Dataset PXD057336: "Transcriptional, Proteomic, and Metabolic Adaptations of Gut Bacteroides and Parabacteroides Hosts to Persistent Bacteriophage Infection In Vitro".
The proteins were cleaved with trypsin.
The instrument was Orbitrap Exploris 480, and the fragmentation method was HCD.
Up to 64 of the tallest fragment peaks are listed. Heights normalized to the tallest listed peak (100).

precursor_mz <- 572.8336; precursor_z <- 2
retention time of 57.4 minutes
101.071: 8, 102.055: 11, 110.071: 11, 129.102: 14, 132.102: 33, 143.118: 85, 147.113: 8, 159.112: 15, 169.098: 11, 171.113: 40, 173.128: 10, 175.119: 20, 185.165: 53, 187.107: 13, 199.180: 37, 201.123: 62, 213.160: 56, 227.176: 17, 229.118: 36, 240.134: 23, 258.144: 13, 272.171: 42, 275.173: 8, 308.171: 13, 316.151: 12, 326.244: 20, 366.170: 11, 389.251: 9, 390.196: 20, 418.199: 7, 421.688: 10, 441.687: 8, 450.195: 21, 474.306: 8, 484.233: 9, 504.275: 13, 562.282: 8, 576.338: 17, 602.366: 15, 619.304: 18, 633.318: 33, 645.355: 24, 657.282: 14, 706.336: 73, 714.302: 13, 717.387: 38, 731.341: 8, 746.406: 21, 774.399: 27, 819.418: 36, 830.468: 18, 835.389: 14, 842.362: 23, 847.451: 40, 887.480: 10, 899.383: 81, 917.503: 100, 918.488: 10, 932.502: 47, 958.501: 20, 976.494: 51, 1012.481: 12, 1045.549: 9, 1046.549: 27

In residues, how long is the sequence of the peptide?
Its length is 12 residues.

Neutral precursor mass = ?
By the relation M = (m/z − 1.00728) × 2, M is 1143.653 Da.

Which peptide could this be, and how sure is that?
LVLISGPSSSGK
ID confidence: 0.98
Other possibilities: none close

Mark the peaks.
y1-H2O at 129.10; y1 at 147.11; a2 at 185.17; y2-NH3 at 187.11; b2 at 213.16; int ISG-H2O at 240.13; int ISG at 258.14; b3 at 326.24; y6 at 562.28; y7 at 619.30; y8 at 706.34; y9 at 819.42; y10 at 932.50
Further peaks fit a co-eluting peptide: AVETLEDTLR, charge 2, m/z 573.80; its peaks: b2 at 171.11; y1 at 175.12; y3 at 389.25; y4 at 504.28; y5 at 633.32; y6 at 746.41; y7 at 847.45; y8 at 976.49